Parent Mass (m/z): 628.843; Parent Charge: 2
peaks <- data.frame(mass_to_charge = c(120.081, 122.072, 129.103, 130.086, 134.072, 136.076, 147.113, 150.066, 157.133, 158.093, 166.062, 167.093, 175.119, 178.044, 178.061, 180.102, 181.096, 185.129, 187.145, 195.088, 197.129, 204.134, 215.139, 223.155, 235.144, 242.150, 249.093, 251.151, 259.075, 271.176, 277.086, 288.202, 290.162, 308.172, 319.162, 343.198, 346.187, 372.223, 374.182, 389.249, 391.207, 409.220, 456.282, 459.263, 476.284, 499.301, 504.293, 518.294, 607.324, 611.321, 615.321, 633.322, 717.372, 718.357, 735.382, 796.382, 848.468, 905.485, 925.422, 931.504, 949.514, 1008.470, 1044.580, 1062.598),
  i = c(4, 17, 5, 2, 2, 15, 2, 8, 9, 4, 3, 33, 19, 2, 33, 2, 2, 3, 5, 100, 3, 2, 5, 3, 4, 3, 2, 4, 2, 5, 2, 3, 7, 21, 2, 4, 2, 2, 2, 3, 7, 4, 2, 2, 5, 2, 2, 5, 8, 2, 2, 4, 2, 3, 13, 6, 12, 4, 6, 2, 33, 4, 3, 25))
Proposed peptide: GHLTLQMSTLR, probability 99%
Modified residues: none; Molecular formula: C53H93N17O16S; Explained intensity: 68%; Backbone bonds with an ion: 9 of 10; Protein match: Phenylalanine--tRNA ligase alpha subunit (pheS, B4ETL0); Residues: 36-46; Stretches of unproven order: G1-H2
Peak annotations: 195.088 b2+, 167.093 a2+, 949.514 y8+, 1062.598 y9+, 308.172 b3+, 175.119 y1+, 735.382 y6+, 848.468 y7+, 607.324 y5+, 290.162 b3-H2O+, 391.207 b7++, 476.284 y4+, 215.139 int(LT), 187.145 int(LT-CO), 271.176 y2-NH3+, 409.220 b4+, 158.093 y1-NH3+, 251.151 int(HL), 343.198 int(TLQ), 288.202 y2+, 1044.580 y9-H2O+, 223.155 int(HL-CO), 242.150 int(LQ), 718.357 y6-NH3+, 389.249 y3+, 197.129 int(LT-H2O), 931.504 y8-H2O+, 372.223 y3-NH3+, 504.293 b5-H2O+, 717.372 y6-H2O+, 456.282 int(LTLQ)
Probable second peptide in the scan: ALM(+15.99)EYDETLR/2 at m/z 628.79, with 185.129 b2+, 518.294 y4+, 633.322 y5+, 796.382 y6+, 925.422 y7+

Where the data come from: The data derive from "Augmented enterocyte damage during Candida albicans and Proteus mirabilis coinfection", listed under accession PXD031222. The study covers Candida albicans and Proteus mirabilis HI4320. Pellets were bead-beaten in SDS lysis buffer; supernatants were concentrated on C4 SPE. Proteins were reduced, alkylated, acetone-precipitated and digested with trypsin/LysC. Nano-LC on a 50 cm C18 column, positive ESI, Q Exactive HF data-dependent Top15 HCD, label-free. The digest was prepared with trypsin. Source instrument: Q Exactive HF.